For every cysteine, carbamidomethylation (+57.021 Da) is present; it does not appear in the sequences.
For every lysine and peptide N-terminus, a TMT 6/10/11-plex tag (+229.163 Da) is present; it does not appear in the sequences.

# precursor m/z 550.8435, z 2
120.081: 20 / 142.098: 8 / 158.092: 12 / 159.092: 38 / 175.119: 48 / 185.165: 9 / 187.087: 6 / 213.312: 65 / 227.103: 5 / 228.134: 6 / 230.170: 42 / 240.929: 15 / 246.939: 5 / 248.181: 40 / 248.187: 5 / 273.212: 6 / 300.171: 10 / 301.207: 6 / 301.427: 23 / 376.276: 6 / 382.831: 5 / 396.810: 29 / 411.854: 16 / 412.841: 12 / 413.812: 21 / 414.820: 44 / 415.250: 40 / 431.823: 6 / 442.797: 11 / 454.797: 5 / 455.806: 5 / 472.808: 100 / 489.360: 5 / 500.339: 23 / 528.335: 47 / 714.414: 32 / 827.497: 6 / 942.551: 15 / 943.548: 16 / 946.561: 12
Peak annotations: 175.119 -> y(1) +R, 301.207 -> b(1) +A, 415.250 -> b(2) +N, 528.335 -> b(3) +I, 714.414 -> b(4) +W, 827.497 -> b(5) +L, 158.092 -> y(1)-17, 273.212 -> a(1), 500.339 -> a(3), 159.092 -> immonium W, 230.170 -> tag ion
Leading candidate: ANIWLVR [0.95]
Elemental formula: C49[13C]4H86N13[15N]O11; Matched intensity: 36%; Bond coverage: 6 of 6; Stretches of unproven order: none

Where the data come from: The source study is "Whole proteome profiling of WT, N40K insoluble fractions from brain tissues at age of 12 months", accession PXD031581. Source organism: Mus musculus. Conditions of this sample: run type: fraction series; material: hippocampus; time: 12 months of age; extract: RIPA-insoluble fraction (8 M urea, 2% SDS); tmt mix: wild type and N40K transgenic; fraction: 30. Digested with trypsin. Data were collected with HCD fragmentation on Q Exactive HF.